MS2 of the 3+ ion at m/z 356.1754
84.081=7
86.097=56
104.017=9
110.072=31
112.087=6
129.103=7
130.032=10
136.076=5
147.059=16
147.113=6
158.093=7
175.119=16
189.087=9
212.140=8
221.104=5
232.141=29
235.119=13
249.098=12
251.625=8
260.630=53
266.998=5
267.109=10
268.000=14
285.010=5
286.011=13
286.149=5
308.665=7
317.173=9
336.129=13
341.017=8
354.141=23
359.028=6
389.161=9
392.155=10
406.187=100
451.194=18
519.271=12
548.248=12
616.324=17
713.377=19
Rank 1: SEHPPLC[Propionamide]GR (confidence 0.90)
Calculated mass: 1065.5026 Da
Precursor mass error: +1.7 ppm
Backbone bonds with an ion: 6 of 8
Protein match: Splicing factor 3B subunit 3 (SF3B3, Q15393)
Position in protein: 1150-1158
Protein's organism: Homo sapiens
Order taken from the database: S1-H3
Peak annotations: 86.097 [imm L/I]; 110.072 [imm H]; 112.087 [imm R-NH3]; 158.093 [y1-NH3]; 175.119 [y1]; 189.087 [a2]; 232.141 [y2]; 235.119 [internal HP]; 249.098 [internal EH-H2O]; 251.625 [y4-NH3++]; 267.109 [internal EH]; 308.665 [y5++]; 336.129 [b3-H2O]; 354.141 [b3]; 389.161 [y3-NH3]; 406.187 [y3]; 451.194 [b4]; 519.271 [y4]; 548.248 [b5]; 616.324 [y5]; 713.377 [y6]

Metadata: The biological material was derived from Homo sapiens. The sample: treatment: bait: biotinylated LINC00955 RNA probe. enzyme=trypsin. MS/MS on Q Exactive HF, fragmentation by HCD.